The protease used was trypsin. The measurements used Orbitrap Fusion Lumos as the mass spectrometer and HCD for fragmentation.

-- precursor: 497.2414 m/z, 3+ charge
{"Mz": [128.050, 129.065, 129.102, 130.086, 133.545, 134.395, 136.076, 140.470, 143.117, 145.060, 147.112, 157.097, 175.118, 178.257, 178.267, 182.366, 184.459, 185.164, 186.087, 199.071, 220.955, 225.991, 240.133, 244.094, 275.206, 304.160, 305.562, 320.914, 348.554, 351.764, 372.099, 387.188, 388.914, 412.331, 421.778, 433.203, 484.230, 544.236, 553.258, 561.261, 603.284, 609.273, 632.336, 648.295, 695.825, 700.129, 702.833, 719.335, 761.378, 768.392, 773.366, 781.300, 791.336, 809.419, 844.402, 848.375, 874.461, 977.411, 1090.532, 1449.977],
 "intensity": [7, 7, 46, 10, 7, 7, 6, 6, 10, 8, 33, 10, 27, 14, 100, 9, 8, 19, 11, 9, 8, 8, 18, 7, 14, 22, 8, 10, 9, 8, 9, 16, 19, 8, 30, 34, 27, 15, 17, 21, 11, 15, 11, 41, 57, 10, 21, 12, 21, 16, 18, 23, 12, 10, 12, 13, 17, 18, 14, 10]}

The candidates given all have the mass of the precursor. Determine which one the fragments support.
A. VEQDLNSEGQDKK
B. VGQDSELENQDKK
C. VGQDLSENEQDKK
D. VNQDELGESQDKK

B, sequence VGQDSELENQDKK. Match counts for b and y ions: 3 for A, 9 for B, 7 for C and 3 for D.

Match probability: 0.99
Fragment annotation: 129.102 [a2] | 130.086 [y1-NH3] | 147.112 [y1] | 157.097 [b2] | 275.206 [y2] | 603.284 [y10 2+] | 632.336 [y5] | 695.825 [y12 2+] | 761.378 [y6] | 874.461 [y7] | 1090.532 [y9]